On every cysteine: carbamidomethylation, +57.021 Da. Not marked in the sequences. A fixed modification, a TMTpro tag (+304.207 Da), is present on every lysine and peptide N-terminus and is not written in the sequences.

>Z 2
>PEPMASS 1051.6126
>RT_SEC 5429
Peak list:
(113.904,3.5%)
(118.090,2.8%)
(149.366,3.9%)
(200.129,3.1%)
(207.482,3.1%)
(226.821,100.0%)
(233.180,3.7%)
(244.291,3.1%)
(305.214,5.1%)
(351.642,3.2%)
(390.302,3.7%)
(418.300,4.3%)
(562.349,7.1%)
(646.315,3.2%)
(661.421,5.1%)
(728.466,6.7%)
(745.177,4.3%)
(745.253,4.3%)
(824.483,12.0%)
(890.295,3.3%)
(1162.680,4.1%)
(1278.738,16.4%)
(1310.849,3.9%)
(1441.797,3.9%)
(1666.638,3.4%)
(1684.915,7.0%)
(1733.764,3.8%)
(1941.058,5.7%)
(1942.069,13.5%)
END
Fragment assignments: 1278.74 [y12], 824.48 [b5], 562.35 [b3], 1684.92 [y16], 728.47 [y6], 305.21 [tag ion], 661.42 [b4], 418.30 [b1], 1162.68 [b9], 1441.80 [y13], 390.30 [a1]
Putative IDs:
1) LGSVYPGIAPDVVEILR [0.90]
Mass error: -0.1 ppm
Explained intensity: 30%
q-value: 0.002
Precursor neutral mass: 2101.211 Da
Order taken from the database: G2-S3, P6-A9, P10-D11, V12-R17

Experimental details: Proteins were proteolysed with trypsin. The peptides were measured on Orbitrap Fusion Lumos.